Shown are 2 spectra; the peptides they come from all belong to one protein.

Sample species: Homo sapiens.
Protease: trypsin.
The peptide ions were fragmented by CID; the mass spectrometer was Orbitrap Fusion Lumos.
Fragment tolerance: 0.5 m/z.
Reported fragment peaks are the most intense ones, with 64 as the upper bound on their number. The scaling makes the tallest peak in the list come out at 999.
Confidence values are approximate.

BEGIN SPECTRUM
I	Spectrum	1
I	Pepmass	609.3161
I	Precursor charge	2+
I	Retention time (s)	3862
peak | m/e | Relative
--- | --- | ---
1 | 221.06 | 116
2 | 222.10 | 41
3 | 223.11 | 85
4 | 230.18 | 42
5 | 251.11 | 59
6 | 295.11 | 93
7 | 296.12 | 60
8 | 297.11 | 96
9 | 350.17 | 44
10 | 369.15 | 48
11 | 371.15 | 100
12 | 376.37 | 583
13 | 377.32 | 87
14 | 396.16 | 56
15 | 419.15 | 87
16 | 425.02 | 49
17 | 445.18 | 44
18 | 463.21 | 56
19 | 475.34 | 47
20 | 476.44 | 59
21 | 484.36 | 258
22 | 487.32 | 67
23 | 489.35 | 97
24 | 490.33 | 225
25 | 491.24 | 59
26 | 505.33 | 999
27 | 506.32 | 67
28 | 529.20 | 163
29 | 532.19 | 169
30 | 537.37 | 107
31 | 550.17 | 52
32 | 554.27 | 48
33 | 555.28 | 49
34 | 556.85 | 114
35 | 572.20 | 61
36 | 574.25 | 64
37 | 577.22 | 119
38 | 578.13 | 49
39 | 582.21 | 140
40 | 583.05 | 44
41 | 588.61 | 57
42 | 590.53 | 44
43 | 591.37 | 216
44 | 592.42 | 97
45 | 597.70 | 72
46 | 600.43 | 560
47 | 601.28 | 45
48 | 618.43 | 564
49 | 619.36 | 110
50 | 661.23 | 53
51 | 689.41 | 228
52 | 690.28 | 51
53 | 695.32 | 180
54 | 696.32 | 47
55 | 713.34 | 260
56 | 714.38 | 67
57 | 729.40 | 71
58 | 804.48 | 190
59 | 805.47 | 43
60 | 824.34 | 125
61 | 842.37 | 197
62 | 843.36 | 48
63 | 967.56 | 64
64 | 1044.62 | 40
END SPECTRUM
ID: YSYDALEK(tmt)
Confidence: 99%
Interpreted peaks: 376.37 = y1, 505.33 = y2, 618.43 = y3, 689.41 = y4, 804.48 = y5, 967.56 = y6, 484.36 = y6++, 251.11 = b2, 529.20 = b4, 713.34 = b6, 842.37 = b7, 487.32 = y2-H2O, 396.16 = b3-H2O, 582.21 = b5-H2O, 695.32 = b6-H2O, 824.34 = b7-H2O, 223.11 = a2, 572.20 = a5, 600.43 = precursor-H2O++, 377.32 = y1 isotope, 506.32 = y2 isotope, 583.05 = b5-H2O isotope, 619.36 = y3 isotope, 690.28 = y4 isotope, 696.32 = b6-H2O isotope, 714.38 = b6 isotope, 805.47 = y5 isotope, 843.36 = b7 isotope

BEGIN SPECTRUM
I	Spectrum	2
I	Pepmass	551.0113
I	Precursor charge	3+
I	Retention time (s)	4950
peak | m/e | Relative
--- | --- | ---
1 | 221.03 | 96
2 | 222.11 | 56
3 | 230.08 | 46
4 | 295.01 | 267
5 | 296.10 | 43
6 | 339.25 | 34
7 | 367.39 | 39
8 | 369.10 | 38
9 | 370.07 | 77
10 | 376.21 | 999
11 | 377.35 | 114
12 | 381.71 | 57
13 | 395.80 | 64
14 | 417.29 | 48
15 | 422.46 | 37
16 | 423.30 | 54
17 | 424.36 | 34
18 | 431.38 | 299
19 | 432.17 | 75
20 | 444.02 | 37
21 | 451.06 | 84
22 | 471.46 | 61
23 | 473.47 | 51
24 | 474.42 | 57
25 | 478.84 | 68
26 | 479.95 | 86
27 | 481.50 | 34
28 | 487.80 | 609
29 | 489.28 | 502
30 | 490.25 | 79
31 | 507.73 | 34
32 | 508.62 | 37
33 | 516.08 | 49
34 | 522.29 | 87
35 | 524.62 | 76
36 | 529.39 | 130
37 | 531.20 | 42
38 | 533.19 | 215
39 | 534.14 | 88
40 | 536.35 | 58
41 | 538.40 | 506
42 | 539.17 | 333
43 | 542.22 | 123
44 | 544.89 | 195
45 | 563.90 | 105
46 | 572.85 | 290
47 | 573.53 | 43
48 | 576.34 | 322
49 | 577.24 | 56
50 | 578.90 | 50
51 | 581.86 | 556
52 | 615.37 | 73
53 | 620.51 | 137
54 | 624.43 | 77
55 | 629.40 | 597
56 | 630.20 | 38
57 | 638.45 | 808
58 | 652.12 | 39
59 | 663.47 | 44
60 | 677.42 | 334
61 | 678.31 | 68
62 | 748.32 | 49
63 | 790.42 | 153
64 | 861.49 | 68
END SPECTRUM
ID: QK(tmt)EFVITSLK(tmt)
Confidence: 98%
Interpreted peaks: 376.21 = y1, 489.28 = y2, 576.34 = y3, 677.42 = y4, 790.42 = y5, 395.80 = y5++, 615.37 = b3, 381.71 = b4++, 861.49 = b5, 431.38 = b5++, 487.80 = b6++, 538.40 = b7++, 581.86 = b8++, 638.45 = b9++, 529.39 = b7-H2O++, 572.85 = b8-H2O++, 629.40 = b9-H2O++, 377.35 = y1 isotope, 490.25 = y2 isotope, 577.24 = y3 isotope, 678.31 = y4 isotope

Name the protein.
Endoplasmic reticulum transmembrane helix translocase (ATP13A1, Q9HD20).

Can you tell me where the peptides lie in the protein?
YSYDALEK (179-186), QKEFVITSLK (844-853).

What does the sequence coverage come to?
Coverage: 18 of 1204 residues, 1%.